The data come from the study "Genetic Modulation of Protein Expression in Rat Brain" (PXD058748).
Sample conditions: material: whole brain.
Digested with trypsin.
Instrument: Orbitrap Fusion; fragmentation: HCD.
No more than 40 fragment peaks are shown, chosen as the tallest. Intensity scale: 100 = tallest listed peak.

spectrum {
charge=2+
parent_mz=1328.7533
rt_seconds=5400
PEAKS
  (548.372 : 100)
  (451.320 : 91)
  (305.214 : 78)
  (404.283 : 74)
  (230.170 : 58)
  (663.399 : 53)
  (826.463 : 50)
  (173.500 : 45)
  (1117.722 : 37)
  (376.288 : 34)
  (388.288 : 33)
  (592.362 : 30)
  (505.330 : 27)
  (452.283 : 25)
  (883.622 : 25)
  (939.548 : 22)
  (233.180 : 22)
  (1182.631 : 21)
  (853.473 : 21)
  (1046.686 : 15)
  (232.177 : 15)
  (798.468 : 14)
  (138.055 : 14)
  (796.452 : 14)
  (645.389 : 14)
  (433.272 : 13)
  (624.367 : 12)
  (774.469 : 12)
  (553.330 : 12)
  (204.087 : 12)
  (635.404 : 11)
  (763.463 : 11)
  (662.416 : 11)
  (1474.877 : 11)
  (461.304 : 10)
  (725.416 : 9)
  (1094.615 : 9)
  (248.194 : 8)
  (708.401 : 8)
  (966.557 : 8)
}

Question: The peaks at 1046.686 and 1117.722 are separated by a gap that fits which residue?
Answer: The gap equals 71.036 and corresponds to alanine (A), which has a residue mass of 71.037.

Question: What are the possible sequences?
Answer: {"[TMTpro]-VTSAYLQDIEDAYK[TMTpro]K[TMTpro]": "99%"}

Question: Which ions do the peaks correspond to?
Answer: 305.214 = intact tag; 376.288 = a1; 404.283 = b1; 451.320 = y1; 505.330 = b2; 592.362 = b3; 635.404 = a4; 645.389 = b4-H2O; 663.399 = b4; 798.468 = a5; 826.463 = b5; 883.622 = y2; 939.548 = b6; 1046.686 = y3; 1117.722 = y4; 1182.631 = b8; 1474.877 = y7
Likely also present: [TMTpro]-FTATAGIQVVGDDLTVTNPK[TMTpro] (2+), giving 548.372 = y2; 553.330 = b2; 624.367 = b3; 662.416 = y3; 725.416 = b4; 763.463 = y4; 796.452 = b5; 853.473 = b6; 966.557 = b7; 1094.615 = b8